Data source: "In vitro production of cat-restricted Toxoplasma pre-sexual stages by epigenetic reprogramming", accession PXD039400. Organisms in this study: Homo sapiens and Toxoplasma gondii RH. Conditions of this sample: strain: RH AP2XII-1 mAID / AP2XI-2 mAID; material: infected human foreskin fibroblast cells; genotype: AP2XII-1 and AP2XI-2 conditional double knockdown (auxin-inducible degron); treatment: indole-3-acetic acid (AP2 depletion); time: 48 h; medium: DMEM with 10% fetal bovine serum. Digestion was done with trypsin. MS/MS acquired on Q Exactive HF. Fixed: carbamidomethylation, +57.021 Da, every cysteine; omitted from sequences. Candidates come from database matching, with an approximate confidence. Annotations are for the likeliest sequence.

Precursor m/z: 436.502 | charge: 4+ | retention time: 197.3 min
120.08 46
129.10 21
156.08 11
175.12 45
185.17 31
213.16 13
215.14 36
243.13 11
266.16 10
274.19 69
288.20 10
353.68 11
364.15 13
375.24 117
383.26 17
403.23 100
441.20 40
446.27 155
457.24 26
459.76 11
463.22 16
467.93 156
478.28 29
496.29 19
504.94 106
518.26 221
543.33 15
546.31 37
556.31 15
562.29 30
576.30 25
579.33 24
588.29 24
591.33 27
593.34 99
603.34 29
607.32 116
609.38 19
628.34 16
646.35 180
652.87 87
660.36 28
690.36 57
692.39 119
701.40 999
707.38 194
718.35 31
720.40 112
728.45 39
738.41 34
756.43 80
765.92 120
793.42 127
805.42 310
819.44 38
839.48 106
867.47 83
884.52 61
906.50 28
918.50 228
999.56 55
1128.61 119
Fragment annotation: y1 at 175.12; y2 at 274.19; y3 at 403.23; y4 at 518.26; y5 at 646.35; y6 at 793.42; y7 at 906.50; y10 2+ at 652.87; y11 2+ at 701.40; y11 3+ at 467.93; y12 2+ at 765.92; b2 at 213.16; y5-H2O at 628.34; y11-H2O 2+ at 692.39; a2 at 185.17; int. LE-CO at 215.14; int. LE at 243.13; int. EPLR at 496.29; int. RELF at 546.31; int. PLREL at 609.38; imm F at 120.08
First choice: VLEPLRELFKDEVR
Est. probability: 99%
Calculated mass: 1741.9727 Da | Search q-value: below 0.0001 | Precursor neutral mass: 1741.979 Da | Residues whose order the peaks leave open: V1-L2, L5-E7
Another precursor seems to contribute: KHPEVDVLINFASLR [z=4] - b2 at 266.16; y2 at 288.20; y3 at 375.24; y4 at 446.27; b5 at 591.33; y5 at 593.34; y6 at 707.38; b7 at 805.42; b8 at 918.50